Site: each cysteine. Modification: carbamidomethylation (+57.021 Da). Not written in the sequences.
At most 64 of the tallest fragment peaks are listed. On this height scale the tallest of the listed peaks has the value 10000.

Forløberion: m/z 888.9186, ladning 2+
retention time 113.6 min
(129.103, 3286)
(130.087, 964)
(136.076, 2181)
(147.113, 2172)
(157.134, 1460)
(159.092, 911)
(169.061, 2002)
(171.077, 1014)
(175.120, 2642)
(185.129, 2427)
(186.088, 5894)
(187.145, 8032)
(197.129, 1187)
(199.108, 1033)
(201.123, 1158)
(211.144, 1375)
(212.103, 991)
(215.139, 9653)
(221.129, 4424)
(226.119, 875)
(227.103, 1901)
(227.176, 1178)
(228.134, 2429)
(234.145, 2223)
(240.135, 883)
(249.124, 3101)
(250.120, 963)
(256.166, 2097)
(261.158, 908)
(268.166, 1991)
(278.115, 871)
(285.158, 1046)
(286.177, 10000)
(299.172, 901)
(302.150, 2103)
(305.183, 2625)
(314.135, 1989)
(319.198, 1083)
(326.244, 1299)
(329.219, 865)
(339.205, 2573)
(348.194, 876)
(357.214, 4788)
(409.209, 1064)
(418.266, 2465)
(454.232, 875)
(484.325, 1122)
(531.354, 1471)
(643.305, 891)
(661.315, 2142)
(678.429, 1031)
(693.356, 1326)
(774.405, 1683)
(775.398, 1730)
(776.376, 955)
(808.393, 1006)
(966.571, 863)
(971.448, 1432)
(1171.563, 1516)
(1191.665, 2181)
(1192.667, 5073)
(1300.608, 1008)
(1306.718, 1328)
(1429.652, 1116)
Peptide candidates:
1. TFVEESIYDEFLER: near certain, 99%
Modifications: none; Calculated monoisotopic mass: 1775.8254 Da; Bond coverage: 8 of 13; From protein: Aldehyde dehydrogenase domain-containing protein (ALDH1B1, A0ABI7WQ65); Organism: Felis catus; Neutral mass: 1775.823 Da; Order not shown by the fragments: T1-F2, S6-I7, E10-E13
Fragment matches: a2 221.129, b2 249.124, y1 175.120, imm. Y 136.076, y9 1171.563, y7 971.448, y5 693.356, y11 1429.652, y10 1300.608, y6 808.393, b3 348.194

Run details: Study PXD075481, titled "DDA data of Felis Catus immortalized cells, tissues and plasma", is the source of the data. Sample species: Felis catus. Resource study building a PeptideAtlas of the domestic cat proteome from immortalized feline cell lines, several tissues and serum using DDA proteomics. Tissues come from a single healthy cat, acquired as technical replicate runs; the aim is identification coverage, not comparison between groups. Enzyme used for proteolysis: trypsin. Mass spectrometer: Q Exactive HF. Fragmentation method: HCD.